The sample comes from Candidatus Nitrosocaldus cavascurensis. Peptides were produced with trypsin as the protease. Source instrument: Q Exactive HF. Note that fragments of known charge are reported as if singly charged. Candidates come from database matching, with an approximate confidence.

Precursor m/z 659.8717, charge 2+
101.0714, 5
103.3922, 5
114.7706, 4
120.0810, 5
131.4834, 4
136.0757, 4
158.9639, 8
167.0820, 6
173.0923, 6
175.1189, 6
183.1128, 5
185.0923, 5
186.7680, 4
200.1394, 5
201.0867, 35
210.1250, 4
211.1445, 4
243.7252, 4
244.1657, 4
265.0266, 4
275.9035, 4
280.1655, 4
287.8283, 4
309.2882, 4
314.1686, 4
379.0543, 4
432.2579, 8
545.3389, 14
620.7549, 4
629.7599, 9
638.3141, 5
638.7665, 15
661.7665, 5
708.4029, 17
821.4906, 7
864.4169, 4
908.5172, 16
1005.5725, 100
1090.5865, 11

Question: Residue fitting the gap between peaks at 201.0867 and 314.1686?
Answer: Gap 113.0819: leucine or isoleucine (L/I), residue mass 113.0841.

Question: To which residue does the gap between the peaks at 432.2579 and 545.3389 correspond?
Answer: The gap amounts to 113.0810; the matching residue is leucine or isoleucine (L/I) at residue mass 113.0841.

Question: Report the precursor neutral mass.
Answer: First m/z − 1.00728, then × 2: 1317.729 Da.

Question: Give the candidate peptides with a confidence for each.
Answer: AEIPSLYIGSIR - 0.99

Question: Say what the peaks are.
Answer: 175.1189 (y1 +R), 432.2579 (y4 +GSI), 545.3389 (y5 +I), 708.4029 (y6 +Y), 821.4906 (y7 +L), 908.5172 (y8 +S), 1005.5725 (y9 +P), 201.0867 (b2 +AE), 314.1686 (b3 +I), 173.0923 (a2), 167.0820 (int. PS-H2O), 185.0923 (int. PS), 211.1445 (int. IP), 136.0757 (immonium Y)